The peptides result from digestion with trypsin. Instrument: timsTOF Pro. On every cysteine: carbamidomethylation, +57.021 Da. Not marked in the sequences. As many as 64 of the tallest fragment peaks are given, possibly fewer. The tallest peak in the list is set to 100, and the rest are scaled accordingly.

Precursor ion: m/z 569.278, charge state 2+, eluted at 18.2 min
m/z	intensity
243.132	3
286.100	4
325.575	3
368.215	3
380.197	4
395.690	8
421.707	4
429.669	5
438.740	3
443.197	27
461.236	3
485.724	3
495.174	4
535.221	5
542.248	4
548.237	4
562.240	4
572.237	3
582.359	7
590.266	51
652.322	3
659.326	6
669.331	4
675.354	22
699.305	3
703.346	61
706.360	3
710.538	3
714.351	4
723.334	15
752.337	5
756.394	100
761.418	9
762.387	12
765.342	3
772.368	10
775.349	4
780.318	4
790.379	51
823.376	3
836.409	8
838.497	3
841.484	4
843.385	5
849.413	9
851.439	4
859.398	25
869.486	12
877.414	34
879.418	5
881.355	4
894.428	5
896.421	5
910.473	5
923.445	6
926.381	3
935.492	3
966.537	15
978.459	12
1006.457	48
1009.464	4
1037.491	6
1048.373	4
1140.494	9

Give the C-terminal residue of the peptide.
L/I, leucine or isoleucine.

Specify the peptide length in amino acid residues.
10 residues.

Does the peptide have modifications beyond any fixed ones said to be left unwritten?
No.

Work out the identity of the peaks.
b(4) at 443.20 | b(5) at 590.27 | b(6) at 703.35 | b(7) at 790.38 | b(7)²⁺ at 395.69 | b(8) at 877.41 | b(9) at 1006.46 | y(2)-H2O at 243.13 | b(7)-H2O at 772.37 | b(8)-H2O at 859.40 | a(6) at 675.35 | a(7) at 762.39 | a(8) at 849.41 | a(9) at 978.46

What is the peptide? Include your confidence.
RGDNFISSEL, 99%

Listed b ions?
b4, b5, b6, b7, b8 and b9.

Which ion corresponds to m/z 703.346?
m/z 703.346 corresponds to b(6), i.e. the first 6 residues (RGDNFI), charge 1+.